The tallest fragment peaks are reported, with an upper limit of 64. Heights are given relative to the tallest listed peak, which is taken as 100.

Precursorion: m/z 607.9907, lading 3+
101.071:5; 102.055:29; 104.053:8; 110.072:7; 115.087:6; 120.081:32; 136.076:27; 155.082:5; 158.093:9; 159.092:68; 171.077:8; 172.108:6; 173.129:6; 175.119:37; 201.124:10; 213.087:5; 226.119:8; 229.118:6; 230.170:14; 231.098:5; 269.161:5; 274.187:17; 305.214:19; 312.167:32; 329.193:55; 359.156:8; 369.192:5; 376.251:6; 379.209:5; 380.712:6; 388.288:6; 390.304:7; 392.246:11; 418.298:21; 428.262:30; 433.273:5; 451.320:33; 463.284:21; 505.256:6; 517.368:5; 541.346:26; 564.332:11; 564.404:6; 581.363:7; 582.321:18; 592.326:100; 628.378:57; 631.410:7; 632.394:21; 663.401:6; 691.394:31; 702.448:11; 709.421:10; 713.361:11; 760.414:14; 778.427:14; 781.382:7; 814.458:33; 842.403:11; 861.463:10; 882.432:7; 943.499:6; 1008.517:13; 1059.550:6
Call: (tmtpro)-SAEVSTEWSIVPGR, 0.90
Chemical formula: C74[13C]7H129N19[15N]2O26 | Mass error: -5.0 ppm | Explained intensity: 64% | Measured neutral mass: 1820.950 Da | Residues the ladder does not order: P12-G13
Ion assignments: 592.326 b3 | 159.092 W immonium | 628.378 y6 | 329.193 y3 | 175.119 y1 | 814.458 y7 | 312.167 y3-NH3 | 691.394 b4 | 428.262 y4 | 102.055 E immonium | 541.346 y5 | 463.284 b2 | 305.214 whole tag | 778.427 b5 | 760.414 b5-H2O | 1008.517 b7 | 564.332 a3 | 392.246 b1 | 861.463 b6-H2O | 201.124 int SI | 158.093 y1-NH3 | 943.499 y8 | 173.129 int SI-CO | 663.401 a4 | 229.118 int EV | 231.098 int TE | 155.082 int PG | 213.087 int TE-H2O

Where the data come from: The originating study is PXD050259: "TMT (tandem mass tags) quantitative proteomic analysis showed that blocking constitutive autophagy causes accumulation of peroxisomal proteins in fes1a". The specimen is from Arabidopsis thaliana. The study asks how autophagy contributes to acquired thermotolerance in Arabidopsis lacking the HSP70 co-chaperone FES1a. atg7 and atg7 fes1a seedlings were heat-acclimated, exposed to lethal heat stress and allowed to recover for 24 h, with unstressed seedlings as controls, in three biological replicates. Proteomes were compared by TMT quantitative proteomics. Nine-day-old seedlings were lysed in SDT buffer, digested with trypsin by FASP, and 100 µg peptides per sample were TMT-labelled. The pooled peptides were fractionated and analysed by LC-MS/MS on a Q Exactive HF. Sample conditions: material: seedlings; medium: MS solid medium. Enzyme used for proteolysis: trypsin. Which instrument and fragmentation? Q Exactive HF and HCD.